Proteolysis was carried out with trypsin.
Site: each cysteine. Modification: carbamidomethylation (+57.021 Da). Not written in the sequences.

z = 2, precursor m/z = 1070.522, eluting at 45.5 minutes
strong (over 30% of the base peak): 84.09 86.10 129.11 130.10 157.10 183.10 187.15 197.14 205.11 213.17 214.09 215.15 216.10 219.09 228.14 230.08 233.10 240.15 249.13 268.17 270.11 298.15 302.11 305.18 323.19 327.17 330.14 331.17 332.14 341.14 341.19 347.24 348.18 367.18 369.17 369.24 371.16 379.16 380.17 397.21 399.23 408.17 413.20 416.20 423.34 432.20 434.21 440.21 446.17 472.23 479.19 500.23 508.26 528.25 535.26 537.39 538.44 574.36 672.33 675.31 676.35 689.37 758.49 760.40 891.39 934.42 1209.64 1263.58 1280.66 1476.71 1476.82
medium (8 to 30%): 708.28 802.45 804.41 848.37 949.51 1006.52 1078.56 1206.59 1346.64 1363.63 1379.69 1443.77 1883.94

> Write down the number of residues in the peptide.
It contains 20 residues.

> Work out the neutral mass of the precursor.
First m/z − 1.00728, then × 2: 2139.029 Da.

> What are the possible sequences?
TMSSGVTPVAMEFLDNLSIK - 0.99

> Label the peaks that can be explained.
347.24 y3
574.36 y5
689.37 y6
802.45 y7
949.51 y8
1078.56 y9
1209.64 y10
1280.66 y11
1379.69 y12
1476.82 y13
233.10 b2
1263.58 y11-NH3
302.11 b3-H2O
446.17 b5-H2O
205.11 a2

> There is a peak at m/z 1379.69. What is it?
That's y12 at m/z 1379.69, in other words the last 12 residues (VAMEFLDNLSIK), charge 1+.